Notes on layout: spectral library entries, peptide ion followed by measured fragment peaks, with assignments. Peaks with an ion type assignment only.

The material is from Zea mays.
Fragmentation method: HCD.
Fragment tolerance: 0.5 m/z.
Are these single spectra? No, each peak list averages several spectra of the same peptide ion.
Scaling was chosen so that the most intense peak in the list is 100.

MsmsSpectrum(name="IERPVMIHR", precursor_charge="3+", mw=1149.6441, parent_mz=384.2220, mz_values=np.array([158.12, 175.16, 215.19, 294.26, 295.18, 312.25, 328.22, 376.92, 399.28, 425.35, 454.62, 519.35, 556.39, 557.35, 595.45, 596.41, 655.52, 726.50, 727.48, 752.53, 753.49]), intensity_values=np.array([18, 100, 13, 9, 17, 43, 8, 14, 20, 43, 43, 47, 35, 9, 37, 11, 10, 28, 9, 49, 15]), label=["y1-17", "y1", "a2", "y2-18", "y2-17", "y2", "y5^2", "y6^2", "b3", "y3", "y7^2", "y8^2", "y4", "y4 isotope", "b5", "b5 isotope", "y5", "b6", "b6 isotope", "y6", "y6 isotope"])
Confidence: 0.99